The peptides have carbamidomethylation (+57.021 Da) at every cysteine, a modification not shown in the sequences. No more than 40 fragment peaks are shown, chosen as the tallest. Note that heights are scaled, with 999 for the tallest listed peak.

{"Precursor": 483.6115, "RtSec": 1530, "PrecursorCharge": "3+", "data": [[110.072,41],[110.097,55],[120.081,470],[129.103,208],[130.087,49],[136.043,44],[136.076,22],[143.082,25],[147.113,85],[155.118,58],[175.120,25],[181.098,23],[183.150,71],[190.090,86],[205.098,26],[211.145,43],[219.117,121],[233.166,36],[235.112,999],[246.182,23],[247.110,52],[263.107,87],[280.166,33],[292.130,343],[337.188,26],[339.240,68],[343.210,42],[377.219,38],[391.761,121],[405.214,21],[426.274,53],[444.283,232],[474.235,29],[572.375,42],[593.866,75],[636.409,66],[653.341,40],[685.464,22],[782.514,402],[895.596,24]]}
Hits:
* M(diox)VSGFIPLKPTVK (0.90)
Calculated monoisotopic mass: 1447.8109 Da | Precursor error: +1.2 ppm | Intensity explained: 83% | Backbone bonds with an ion: 8 of 12 | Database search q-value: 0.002 | Precursor neutral mass: 1447.813 Da
Assigned peaks: y1 = 147.113, y2 = 246.182, y4 = 444.283, y5 = 572.375, y6 = 685.464, y7 = 782.514, y7²⁺ = 391.761, y8 = 895.596, y11²⁺ = 593.866, b2 = 263.107, y1-H2O = 129.103, y1-NH3 = 130.087, y4-H2O = 426.274, a1 = 136.043, a2 = 235.112, int(IP-CO) = 183.150, int(GF) = 205.098, int(IP) = 211.145, int(SGF) = 292.130, int(PLK) = 339.240, int(SGFI) = 405.214, int(PLKPTV) = 636.409, immonium F = 120.081

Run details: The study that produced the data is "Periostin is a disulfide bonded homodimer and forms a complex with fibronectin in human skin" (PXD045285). Species: Homo sapiens. Digest: trypsin. Acquisition: HCD on Orbitrap Eclipse.